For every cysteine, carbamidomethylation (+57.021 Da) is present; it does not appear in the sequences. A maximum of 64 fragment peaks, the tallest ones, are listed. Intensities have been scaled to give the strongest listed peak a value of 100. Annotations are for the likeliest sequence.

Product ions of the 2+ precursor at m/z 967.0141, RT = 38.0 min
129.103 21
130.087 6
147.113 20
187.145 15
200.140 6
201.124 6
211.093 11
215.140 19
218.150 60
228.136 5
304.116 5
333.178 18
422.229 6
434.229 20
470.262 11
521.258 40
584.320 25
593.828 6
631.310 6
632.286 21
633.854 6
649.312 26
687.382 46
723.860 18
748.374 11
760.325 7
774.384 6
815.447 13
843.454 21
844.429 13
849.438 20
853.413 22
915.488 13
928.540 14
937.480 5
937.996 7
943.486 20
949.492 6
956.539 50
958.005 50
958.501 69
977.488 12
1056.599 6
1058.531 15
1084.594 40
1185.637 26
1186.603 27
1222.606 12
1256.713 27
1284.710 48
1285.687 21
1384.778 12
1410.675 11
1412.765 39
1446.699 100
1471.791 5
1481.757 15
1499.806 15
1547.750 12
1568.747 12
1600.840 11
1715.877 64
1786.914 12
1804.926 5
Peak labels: 147.113 is y1; 218.150 is y2; 333.178 is y3; 434.229 is y4; 521.258 is y5; 649.312 is y6; 748.374 is y7; 849.438 is y8; 977.488 is y9; 843.454 is b8; 956.539 is b9; 1084.594 is b10; 1185.637 is b11; 1284.710 is b12; 1412.765 is b13; 1499.806 is b14; 1600.840 is b15; 1715.877 is b16; 1786.914 is b17; 129.103 is y1-H2O; 130.087 is y1-NH3; 200.140 is y2-H2O; 201.124 is y2-NH3; 631.310 is y6-H2O; 632.286 is y6-NH3; 584.320 is b5-NH3; 470.262 is b9-NH3++; 633.854 is b12-H2O++; 928.540 is a9; 1056.599 is a10; 1256.713 is a12; 1384.778 is a13; 958.005 is parent-H2O++; 958.501 is parent-NH3++; 228.136 is int. VQ; 304.116 is int. STD
Match: RPIYAGNAIQTVQSTDAK
Confidence: near certain
Lower-ranked matches: n/a
Modifications: none
Mass error: +3.7 ppm
Intensity explained: 65%
Protein's organism: Brucella abortus
Neutral mass: 1932.014 Da
Further peaks fit a co-eluting peptide: TIATTPYQDQQPGTSGLR, charge 2, m/z 967.49; its peaks: 215.140 is b2; 687.382 is y7; 1058.531 is y10; 1446.699 is y13; 1547.750 is y14

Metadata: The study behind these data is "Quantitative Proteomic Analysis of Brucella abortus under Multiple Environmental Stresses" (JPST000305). Species sampled: Brucella abortus. Sample details: strain: 104-M; material: cells. Digested with trypsin. Acquisition was done on Q Exactive.